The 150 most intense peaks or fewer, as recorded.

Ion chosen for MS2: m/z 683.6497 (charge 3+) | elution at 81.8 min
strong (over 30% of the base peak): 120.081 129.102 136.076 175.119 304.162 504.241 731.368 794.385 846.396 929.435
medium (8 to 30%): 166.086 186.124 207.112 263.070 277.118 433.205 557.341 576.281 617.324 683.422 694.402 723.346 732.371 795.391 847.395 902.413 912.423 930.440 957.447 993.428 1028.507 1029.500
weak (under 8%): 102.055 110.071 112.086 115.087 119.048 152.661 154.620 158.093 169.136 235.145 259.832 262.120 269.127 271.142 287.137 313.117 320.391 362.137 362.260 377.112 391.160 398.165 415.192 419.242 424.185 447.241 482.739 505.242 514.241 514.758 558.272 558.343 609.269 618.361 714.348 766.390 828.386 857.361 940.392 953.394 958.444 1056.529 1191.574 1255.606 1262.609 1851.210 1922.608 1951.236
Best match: GKGGFEFAYVM(ox)DNLAEER, high
Modifications: oxidation on M11 | Monoisotopic mass: 2047.9309 Da | Bond coverage: 13 of 17 | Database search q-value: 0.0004 | Observed mass: 2047.927 Da | Order not fixed by the main ion series: G1-K2, G3-E6
Peaks accounted for:
102.055  Imm-E
112.086  Imm-R-17
120.081  Imm-F
136.076  Imm-Y
158.093  y1-17
175.119  y1
186.124  b2
262.120  internal GGF
263.070  internal M(ox)D
277.118  internal FE
287.137  y2-17
304.162  y2
362.137  internal VM(ox)D
377.112  internal M(ox)DN
391.160  internal GGFE
415.192  y3-18
424.185  internal FEF
433.205  y3
504.241  y4
505.242  y4 13C
558.272  b6-18
576.281  b6
617.324  y5
714.348  y6-17
723.346  b7
731.368  y6
732.371  y6 13C
766.390  a8
794.385  b8
795.391  b8 13C
828.386  y7-18
846.396  y7
847.395  y7 13C
929.435  y8-64
930.440  y8-64 13C
957.447  b9
958.444  b9 13C
993.428  y8
1028.507  y9-64
1262.609  y11-64

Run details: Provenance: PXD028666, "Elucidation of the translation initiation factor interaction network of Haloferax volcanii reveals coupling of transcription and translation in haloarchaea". Sample origin: Haloferax volcanii. Sample details: material: cytoplasmic extract, nickel affinity eluate; extract: His6-tag co-affinity isolation, tryptic digest. Cleaved with trypsin. MS instrument: LTQ Orbitrap Velos | fragmentation: HCD.